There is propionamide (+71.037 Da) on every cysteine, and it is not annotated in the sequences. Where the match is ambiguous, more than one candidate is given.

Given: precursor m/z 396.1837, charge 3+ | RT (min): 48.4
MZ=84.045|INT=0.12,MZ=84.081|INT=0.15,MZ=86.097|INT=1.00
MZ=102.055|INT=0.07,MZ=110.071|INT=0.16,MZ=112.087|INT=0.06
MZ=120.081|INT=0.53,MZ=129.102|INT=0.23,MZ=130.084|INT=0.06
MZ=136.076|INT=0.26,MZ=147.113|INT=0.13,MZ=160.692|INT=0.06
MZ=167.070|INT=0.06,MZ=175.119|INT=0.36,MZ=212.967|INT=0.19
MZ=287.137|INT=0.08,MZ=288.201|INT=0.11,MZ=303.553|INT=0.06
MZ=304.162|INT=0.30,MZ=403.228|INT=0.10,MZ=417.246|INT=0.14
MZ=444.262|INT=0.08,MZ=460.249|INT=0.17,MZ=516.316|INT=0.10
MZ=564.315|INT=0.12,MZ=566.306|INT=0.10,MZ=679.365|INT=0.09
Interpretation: TDYENFIER (very high, 99%)
Intensity explained: 62%
Bonds covered: 4 of 8
Taxon: Bos taurus
Neutral mass: 1185.529 Da
Fragment ions:
84.045 → Imm-E-H2O
86.097 → Imm-L/I
102.055 → Imm-E
112.087 → Imm-R-NH3
120.081 → Imm-F
136.076 → Imm-Y
175.119 → y1
287.137 → y2-NH3
304.162 → y2
417.246 → y3
564.315 → y4

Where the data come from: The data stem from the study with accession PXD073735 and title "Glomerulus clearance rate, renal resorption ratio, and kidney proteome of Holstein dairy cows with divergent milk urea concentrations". Species sampled: Bos taurus. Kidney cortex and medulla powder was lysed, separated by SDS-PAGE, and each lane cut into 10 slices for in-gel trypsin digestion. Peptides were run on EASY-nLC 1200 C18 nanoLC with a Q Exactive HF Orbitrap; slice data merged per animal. Conditions of this sample: strain: German Holstein; material: kidney cortex and medulla; medium: total mixed ration, 15% crude protein. Proteins were subjected to digestion with trypsin. The instrument used was Q Exactive HF.